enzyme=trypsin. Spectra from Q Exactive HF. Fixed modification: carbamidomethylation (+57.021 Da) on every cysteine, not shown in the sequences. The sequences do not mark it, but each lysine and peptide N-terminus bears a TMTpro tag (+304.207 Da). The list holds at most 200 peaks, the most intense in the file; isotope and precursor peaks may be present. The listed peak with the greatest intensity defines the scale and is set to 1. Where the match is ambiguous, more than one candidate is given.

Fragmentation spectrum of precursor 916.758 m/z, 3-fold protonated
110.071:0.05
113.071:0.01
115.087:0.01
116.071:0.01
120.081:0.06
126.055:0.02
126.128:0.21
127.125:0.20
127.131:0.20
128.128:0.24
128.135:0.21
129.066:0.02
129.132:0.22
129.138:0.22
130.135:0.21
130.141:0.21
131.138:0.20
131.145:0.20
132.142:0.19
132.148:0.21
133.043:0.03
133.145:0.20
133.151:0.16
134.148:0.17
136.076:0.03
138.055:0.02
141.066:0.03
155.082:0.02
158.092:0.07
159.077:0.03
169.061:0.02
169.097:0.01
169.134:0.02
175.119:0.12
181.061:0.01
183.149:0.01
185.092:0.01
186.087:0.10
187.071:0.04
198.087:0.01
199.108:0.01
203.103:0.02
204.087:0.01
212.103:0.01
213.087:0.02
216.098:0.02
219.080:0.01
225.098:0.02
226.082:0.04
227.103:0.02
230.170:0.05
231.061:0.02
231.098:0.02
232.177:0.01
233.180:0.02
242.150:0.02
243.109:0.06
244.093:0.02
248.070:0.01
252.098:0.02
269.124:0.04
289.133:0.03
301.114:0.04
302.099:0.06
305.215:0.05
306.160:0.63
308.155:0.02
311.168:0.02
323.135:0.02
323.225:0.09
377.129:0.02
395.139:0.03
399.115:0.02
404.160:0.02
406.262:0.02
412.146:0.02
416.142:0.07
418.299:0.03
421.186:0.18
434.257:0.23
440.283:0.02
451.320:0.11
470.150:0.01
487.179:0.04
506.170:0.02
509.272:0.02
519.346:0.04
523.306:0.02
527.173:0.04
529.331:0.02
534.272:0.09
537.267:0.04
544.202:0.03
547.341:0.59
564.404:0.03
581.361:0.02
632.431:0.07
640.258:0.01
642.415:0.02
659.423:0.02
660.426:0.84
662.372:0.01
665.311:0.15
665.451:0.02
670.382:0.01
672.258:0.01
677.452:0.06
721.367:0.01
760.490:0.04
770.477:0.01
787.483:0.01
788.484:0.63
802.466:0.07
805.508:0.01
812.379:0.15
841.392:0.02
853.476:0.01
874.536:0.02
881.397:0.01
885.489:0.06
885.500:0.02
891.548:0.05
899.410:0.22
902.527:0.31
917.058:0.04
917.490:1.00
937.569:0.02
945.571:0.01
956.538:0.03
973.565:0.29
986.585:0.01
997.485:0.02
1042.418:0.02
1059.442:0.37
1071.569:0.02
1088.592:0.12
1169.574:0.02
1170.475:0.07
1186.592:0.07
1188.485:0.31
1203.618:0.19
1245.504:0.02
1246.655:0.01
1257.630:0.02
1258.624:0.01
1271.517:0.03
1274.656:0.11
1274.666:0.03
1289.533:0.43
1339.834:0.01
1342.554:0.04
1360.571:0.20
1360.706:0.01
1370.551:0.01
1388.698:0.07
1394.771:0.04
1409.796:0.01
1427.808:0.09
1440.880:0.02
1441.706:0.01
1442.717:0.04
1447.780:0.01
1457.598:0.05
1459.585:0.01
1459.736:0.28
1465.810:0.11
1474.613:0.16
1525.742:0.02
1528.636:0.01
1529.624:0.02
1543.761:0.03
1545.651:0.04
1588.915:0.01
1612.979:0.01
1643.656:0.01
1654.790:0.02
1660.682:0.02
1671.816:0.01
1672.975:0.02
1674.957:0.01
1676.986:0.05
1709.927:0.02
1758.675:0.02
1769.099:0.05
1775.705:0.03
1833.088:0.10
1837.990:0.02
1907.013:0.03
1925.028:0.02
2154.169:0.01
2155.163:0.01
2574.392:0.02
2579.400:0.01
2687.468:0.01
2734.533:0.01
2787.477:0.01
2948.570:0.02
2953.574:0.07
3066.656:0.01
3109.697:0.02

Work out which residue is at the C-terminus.
Arginine, symbol R.

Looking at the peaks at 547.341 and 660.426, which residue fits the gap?
gap=113.085; residue=leucine or isoleucine (L/I); residue mass=113.084

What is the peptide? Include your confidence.
#1 ELLQNADDANATECSFMIDMR (99%)

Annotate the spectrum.
660.426 = b3, 788.484 = b4, 306.160 = y2, 547.341 = b2, 1289.533 = y10, 1059.442 = y8, 1188.485 = y9, 902.527 = b5, 973.565 = b6, 1459.736 = b11, 128.128 = reporter, 434.257 = b1, 899.410 = y7, 129.138 = reporter, 129.132 = reporter, 130.135 = reporter, 128.135 = reporter, 130.141 = reporter, 132.148 = reporter, 126.128 = reporter, 131.145 = reporter, 133.145 = reporter, 127.125 = reporter, 1360.571 = y11, 131.138 = reporter, 127.131 = reporter, 1203.618 = b8, 132.142 = reporter, 421.186 = y3, 134.148 = reporter, 133.151 = reporter, 1474.613 = y12, 812.379 = y6, 665.311 = y5, 175.119 = y1, 1088.592 = b7, 1274.656 = b9, 186.087 = int(NA), 534.272 = y4, 158.092 = y1-NH3, 1186.592 = b8-NH3, 1388.698 = b10, 416.142 = int(NADD), 632.431 = a3, 1170.475 = y9-H2O, 120.081 = imm F, 302.099 = int(ADD), 243.109 = int(QN), 305.215 = cleaved tag, 1457.598 = y12-NH3, 1545.651 = y13, 1442.717 = b11-NH3, 760.490 = a4, 1342.554 = y11-H2O, 519.346 = a2, 187.071 = int(AD), 301.114 = int(NAD), 1775.705 = y15, 133.043 = imm C(cam), 289.133 = y2-NH3, 1543.761 = b12-NH3, 956.538 = b6-NH3, 159.077 = int(AD-CO), 1271.517 = y10-H2O, 395.139 = int(CSF), 1042.418 = y8-NH3, 406.262 = a1, 874.536 = a5, 642.415 = b3-H2O, 404.160 = y3-NH3, 231.098 = int(TE), 242.150 = int(LQ), 1071.569 = b7-NH3, 1758.675 = y15-NH3, 529.331 = b2-H2O, 231.061 = int(DD), 1257.630 = b9-NH3, 1660.682 = y14, 885.500 = b5-NH3, 377.129 = int(CSF-H2O), 203.103 = int(TE-CO), 213.087 = int(TE-H2O), 945.571 = a6, 1643.656 = y14-NH3, 1360.706 = a10, 770.477 = b4-H2O, 1246.655 = a9, 881.397 = y7-H2O, 1258.624 = b9-NH3 iso1, 1528.636 = y13-NH3, 248.070 = int(CS), 1671.816 = b13-H2O

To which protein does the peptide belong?
Sacsin (Sacs, D4A1D3), residues 1490 to 1510.

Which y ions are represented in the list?
y1, y2, y3, y4, y5, y6, y7, y8, y9, y10, y11, y12, y13, y14 and y15.

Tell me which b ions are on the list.
b1, b2, b3, b4, b5, b6, b7, b8, b9, b10 and b11.